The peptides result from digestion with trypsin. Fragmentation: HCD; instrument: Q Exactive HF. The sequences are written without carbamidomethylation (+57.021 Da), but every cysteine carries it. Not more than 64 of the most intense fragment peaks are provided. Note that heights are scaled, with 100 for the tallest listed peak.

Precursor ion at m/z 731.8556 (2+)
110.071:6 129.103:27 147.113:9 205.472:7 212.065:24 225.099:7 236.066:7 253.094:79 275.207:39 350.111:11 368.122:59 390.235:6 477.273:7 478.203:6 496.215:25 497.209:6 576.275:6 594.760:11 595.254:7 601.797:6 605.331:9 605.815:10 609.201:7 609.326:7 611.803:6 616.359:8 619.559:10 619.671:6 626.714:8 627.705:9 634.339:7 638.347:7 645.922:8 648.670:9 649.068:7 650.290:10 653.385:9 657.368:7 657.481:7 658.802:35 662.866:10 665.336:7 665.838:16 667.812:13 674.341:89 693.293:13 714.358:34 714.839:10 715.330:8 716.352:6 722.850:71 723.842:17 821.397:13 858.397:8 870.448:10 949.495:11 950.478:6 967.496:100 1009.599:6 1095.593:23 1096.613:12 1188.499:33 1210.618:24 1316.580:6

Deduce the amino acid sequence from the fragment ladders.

The precursor appears at m/z 731.8556 with charge 2+; its neutral mass is 1461.697 Da.

Reading from the C-terminal end, the y series starts at water plus a proton (19.018):
y1 147.113: +128.095 = K
y2 275.207: +128.094 = K
y3 390.235: +115.028 = D
y4 477.273: +87.038 = S
y5 605.331: +128.058 = Q
y7 870.448: +265.117 = a gap, perhaps H + Q
y8 967.496: +97.048 = P
y9 1095.593: +128.097 = K
y10 1210.618: +115.025 = D
MH+ exceeds the last y ion by 252.09, corresponding to a gap, perhaps D + H

For the b series, read from the N-terminus and start from a proton (1.007):
b2 253.094: +252.087 = a gap, perhaps D + H
b3 368.122: +115.028 = D
b4 496.215: +128.093 = K
b(n) 858.397: +362.182 = an unread stretch
b(n) 1188.499: +330.102 = an unread stretch
b(n) 1316.580: +128.081 = K
From: last b ion; to: whole peptide (MH+ - H2O); difference: 128.11 = K

Result: <gap 252.087>DKP<gap 265.117>QSDKK, incomplete where a mass is shown.

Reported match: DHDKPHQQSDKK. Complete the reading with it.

252.087: DH, 252.086 by calculation
265.117: HQ, 265.117 by calculation
Total: 1461.696 Da calculated, 1461.697 Da from the precursor.

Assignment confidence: very high, 99%
Marked peaks:
y1: 147.11
y2: 275.21
y3: 390.24
y4: 477.27
y5: 605.33
y7: 870.45
y8: 967.50
y9: 1095.59
y10: 1210.62
y10^2+: 605.82
y11^2+: 674.34
b2: 253.09
b3: 368.12
b4: 496.22
b7: 858.40
b10: 1188.50
b10^2+: 594.76
b11: 1316.58
b11^2+: 658.80
y1-H2O: 129.10
y6-NH3: 716.35
y8-H2O: 949.50
y8-NH3: 950.48
y11-H2O^2+: 665.34
y11-NH3^2+: 665.84
b3-H2O: 350.11
b4-H2O: 478.20
b11-NH3^2+: 650.29
a2: 225.10
p-H2O^2+: 722.85
internal PHQQSD: 693.29
immonium H: 110.07